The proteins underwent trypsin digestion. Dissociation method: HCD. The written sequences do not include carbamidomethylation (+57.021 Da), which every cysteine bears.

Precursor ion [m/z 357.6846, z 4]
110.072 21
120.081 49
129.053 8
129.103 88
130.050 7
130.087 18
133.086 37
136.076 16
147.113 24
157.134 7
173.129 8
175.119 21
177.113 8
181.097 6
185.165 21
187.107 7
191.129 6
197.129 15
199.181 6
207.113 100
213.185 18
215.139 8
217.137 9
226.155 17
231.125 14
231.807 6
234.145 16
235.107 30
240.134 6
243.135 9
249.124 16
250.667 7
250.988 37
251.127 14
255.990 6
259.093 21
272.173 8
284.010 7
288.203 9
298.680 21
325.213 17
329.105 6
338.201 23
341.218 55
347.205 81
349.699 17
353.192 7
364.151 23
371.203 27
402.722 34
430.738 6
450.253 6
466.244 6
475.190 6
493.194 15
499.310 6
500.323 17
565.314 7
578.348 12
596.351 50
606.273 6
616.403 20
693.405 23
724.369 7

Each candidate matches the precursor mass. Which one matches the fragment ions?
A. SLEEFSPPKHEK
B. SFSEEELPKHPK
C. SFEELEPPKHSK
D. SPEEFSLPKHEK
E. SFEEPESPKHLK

C.

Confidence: 99%
Peak identities:
a2	207.113
y1-H2O	129.103
y6^2	347.205
y5	596.351
immonium F	120.081
y7-H2O^2	402.722
b2	235.107
y3	371.203
y1	147.113
b3	364.151
y6-H2O^2	338.201
y6	693.405
immonium H	110.072
y5^2	298.680
internal EE	259.093
y1-NH3	130.087
internal PK	226.155
y2	234.145
b4	493.194
y5-H2O	578.348
internal EL	243.135
internal EL-CO	215.139
y3-H2O	353.192
y6^3	231.807
b5	606.273